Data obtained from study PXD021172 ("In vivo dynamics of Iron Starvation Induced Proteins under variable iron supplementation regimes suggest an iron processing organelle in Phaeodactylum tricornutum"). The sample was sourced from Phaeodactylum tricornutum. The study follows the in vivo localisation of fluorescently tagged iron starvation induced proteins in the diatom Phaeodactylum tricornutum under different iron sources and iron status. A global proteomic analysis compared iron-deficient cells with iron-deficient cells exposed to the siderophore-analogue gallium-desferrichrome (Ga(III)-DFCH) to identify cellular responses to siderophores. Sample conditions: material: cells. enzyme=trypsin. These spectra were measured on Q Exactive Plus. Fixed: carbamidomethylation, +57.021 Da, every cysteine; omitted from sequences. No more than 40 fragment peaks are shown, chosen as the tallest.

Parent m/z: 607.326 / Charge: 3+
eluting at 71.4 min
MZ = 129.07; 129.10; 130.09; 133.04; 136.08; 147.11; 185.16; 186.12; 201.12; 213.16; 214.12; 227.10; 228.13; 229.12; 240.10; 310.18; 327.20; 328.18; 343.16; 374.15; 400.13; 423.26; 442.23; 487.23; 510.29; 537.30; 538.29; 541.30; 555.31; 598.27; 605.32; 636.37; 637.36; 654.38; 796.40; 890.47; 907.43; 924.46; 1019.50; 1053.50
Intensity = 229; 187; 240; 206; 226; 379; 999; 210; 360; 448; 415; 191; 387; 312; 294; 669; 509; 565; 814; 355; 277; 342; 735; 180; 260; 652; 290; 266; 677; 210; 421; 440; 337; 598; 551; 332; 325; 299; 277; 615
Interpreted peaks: 147.11 (y1) | 310.18 (y2) | 423.26 (y3) | 537.30 (y4) | 636.37 (y5) | 796.40 (y6) | 924.46 (y7) | 1053.50 (y8) | 213.16 (b2) | 328.18 (b3) | 555.31 (b5) | 654.38 (b6) | 129.10 (y1-18) | 130.09 (y1-17) | 907.43 (y7-17) | 185.16 (a2) | 186.12 (int NV-28) | 201.12 (int DL-28) | 214.12 (int NV) | 228.13 (int LN) | 229.12 (int DL) | 327.20 (int LNV) | 343.16 (int DLN) | 374.15 (int CVN) | 442.23 (int VDLN) | 487.23 (int CVNL) | 133.04 (imm. C(cam)) | 136.08 (imm. Y)
Peptide candidates: {"LVDLNVIEQCVNLYK": "99%"}
Mods: only the fixed ones
Chemical formula: C81H134N20O25S
Matched intensity: 79%
Bond coverage: 12 of 14
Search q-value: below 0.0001
Protein's organism: Phaeodactylum tricornutum
Measured neutral mass: 1818.956 Da
Residues the ladder does not order: L1-V2, L4-N5